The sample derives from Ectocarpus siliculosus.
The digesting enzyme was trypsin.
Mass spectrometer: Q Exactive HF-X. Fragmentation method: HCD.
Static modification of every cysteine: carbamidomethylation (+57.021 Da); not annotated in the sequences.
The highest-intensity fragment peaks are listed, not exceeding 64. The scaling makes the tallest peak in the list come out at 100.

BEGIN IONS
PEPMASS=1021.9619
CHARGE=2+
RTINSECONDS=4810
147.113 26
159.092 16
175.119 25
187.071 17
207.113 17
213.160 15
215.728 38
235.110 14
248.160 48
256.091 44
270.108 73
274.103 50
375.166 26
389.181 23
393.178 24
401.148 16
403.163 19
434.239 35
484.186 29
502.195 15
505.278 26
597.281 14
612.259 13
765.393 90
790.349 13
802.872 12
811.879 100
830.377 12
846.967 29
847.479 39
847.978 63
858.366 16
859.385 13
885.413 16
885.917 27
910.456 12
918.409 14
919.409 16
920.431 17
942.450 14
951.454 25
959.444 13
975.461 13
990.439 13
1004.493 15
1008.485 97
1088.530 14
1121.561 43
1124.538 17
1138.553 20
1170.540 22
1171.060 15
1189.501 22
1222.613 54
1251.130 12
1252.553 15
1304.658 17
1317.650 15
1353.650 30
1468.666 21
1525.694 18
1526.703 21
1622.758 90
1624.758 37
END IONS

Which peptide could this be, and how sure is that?
EGSFPGDMTLGGEPYAWTK
How sure: very high

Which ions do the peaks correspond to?
147.113: y1
248.160: y2
434.239: y3
505.278: y4
765.393: y6
951.454: y8
1008.485: y9
1121.561: y10
1222.613: y11
1353.650: y12
1468.666: y13
1525.694: y14
1622.758: y15
811.879: y15^2+
885.413: y16^2+
187.071: b2
274.103: b3
802.872: y15-H2O^2+
256.091: b3-H2O
403.163: b4-H2O
270.108: int(PGD)
389.181: int(GSFP)
401.148: int(PGDM)
502.195: int(PGDMT)
159.092: W immonium
885.917: y16^2+ M+1
1526.703: y14 M+1

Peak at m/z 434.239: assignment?
m/z 434.239 corresponds to y3, i.e. the last 3 residues (WTK), charge 1+.

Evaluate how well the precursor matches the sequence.
Calculated m/z: 1021.9618; error: +0.1 ppm.

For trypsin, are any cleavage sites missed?
No missed cleavages.

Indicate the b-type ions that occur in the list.
b2 and b3.